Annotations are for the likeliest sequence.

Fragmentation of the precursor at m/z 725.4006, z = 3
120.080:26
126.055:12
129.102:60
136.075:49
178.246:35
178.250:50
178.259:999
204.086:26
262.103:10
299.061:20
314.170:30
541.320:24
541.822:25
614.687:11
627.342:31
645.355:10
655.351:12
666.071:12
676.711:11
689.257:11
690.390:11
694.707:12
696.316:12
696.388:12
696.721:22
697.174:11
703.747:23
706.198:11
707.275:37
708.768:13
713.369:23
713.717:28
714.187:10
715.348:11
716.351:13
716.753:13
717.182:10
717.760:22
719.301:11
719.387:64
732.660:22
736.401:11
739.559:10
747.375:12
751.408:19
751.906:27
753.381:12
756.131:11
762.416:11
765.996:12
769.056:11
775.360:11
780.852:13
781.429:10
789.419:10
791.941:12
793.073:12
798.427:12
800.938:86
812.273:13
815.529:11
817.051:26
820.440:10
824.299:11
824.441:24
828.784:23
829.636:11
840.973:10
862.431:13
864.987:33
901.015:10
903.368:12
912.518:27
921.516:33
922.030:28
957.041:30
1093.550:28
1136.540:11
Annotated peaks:
262.103,y2 +NE
820.440,y7
921.516,y8 +T
1093.550,y10 +GD
696.388,y18+++
541.320,b9++
627.342,b11++ +GD
751.408,b13++ +TF
800.938,b14++ +V
864.987,b15++ +K
957.041,b17++ +IA
922.030,y16-H2O++
791.941,b14-H2O++
912.518,b16-H2O++
719.387,parent-H2O+++
120.080,immonium F
541.822,b9++ isotope
696.721,y18+++ isotope
751.906,b13++ isotope
Rank 1: SPEEKRKIIGDTFVKIANE
Confidence in the match: 90%
Next best: none close
PTMs: none | Elemental formula: C96H160N26O31 | Precursor error: +2.6 ppm | Intensity explained: 22% | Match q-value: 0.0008 | Source protein: GMP synthase [glutamine-hydrolyzing] (GMPS, P49915) | Position in protein: 332-350 | Taxon: Homo sapiens | Neutral mass: 2173.180 Da | Order not fixed by the main ion series: P2-I9, G10-D11, I16-A17, N18-E19

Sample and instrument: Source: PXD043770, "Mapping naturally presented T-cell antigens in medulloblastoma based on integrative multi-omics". The origin of the sample is Homo sapiens. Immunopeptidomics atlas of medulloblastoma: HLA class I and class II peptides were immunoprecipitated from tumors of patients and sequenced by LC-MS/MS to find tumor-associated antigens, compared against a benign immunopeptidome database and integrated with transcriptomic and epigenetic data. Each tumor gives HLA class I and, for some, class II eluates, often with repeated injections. Sample conditions: material: brain tumor tissue; clinical group: medulloblastoma; extract: HLA class II immunoprecipitation (Tü39 and L243). These are peptides measured without any protease digest. Mass spectrometer Orbitrap Fusion Lumos, fragmentation HCD.